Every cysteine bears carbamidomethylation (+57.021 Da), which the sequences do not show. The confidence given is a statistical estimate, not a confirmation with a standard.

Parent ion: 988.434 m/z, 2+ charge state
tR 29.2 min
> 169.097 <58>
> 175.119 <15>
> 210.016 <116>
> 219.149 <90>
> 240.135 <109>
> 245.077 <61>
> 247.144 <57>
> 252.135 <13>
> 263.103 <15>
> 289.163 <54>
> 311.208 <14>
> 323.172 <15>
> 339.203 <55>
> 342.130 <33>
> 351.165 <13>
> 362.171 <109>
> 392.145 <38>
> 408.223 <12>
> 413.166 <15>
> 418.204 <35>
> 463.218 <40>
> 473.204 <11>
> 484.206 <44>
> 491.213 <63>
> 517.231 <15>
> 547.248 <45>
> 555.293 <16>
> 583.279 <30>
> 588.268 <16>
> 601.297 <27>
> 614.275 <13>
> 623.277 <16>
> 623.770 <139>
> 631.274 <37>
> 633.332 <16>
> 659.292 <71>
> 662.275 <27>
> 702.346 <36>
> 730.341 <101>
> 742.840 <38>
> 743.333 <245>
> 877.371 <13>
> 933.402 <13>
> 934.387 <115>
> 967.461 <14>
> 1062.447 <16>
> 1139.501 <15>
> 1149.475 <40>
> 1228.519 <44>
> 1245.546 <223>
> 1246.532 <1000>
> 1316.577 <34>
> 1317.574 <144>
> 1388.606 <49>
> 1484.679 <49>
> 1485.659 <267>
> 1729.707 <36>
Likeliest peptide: VFDEPAAPSQGSQN(+0.98)EEGGR [high]
Modified residues: deamidation on N14
Molecular formula: C81H122N24O34
Calculated mass: 1974.8555 Da
Explained intensity: 77%
Cleavages seen: 15 of 18
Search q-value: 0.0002
Precursor neutral mass: 1974.853 Da
Residues whose order the peaks leave open: V1-F2, S12-Q13
Ions assigned:
169.097 int(PA)
175.119 y1
219.149 a2
240.135 int(PAA)
245.077 int(DE)
247.144 b2
263.103 int(FD)
289.163 y3
342.130 int(DEP)
362.171 b3
392.145 int(FDE)
413.166 int(DEPA)
418.204 y4
463.218 a4
473.204 b4-H2O
491.213 b4
547.248 y5
588.268 b5
623.770 y12^2
662.275 y6
702.346 a7
730.341 b7
743.333 y15^2
877.371 y8
934.387 y9
1062.447 y10
1149.475 y11
1228.519 y12-H2O
1246.532 y12
1317.574 y13
1388.606 y14
1485.659 y15

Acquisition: The sample analysed here came from Synechocystis sp. PCC 6803 substr. GT-I. Sample conditions: strain: PCC 6803 substrain GT-I; material: cells; medium: BG-11; setting: turbidostat photobioreactor, artificial day-night light regime, 7% CO2. For digestion, trypsin was used. Instrument: Q Exactive HF (fragmentation by HCD).